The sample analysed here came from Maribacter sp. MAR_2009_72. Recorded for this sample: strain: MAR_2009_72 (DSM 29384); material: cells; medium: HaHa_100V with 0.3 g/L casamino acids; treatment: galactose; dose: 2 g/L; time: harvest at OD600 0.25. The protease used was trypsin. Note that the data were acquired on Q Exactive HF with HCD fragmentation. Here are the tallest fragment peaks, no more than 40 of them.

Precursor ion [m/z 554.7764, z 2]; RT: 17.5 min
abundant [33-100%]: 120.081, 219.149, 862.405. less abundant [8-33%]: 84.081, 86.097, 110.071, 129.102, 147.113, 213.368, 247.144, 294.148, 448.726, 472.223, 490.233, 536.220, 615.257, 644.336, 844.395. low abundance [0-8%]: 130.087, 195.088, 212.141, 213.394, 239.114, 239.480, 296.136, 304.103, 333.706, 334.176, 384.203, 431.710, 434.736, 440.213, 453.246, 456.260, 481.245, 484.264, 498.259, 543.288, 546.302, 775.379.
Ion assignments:
219.149 → a2
120.081 → immonium F
862.405 → y8
129.102 → y1-H2O
247.144 → b2
644.336 → y6
110.071 → immonium H
84.081 → immonium K-NH3
844.395 → y8-H2O
147.113 → y1
481.245 → y9^2
130.087 → y1-NH3
456.260 → y4
543.288 → y5
334.176 → b3
431.710 → y8^2
775.379 → y7
296.136 → int(SHA)
Peptide call: FVSMTSHATK
Posterior probability: 99%
Backbone bonds with an ion: 7 of 9
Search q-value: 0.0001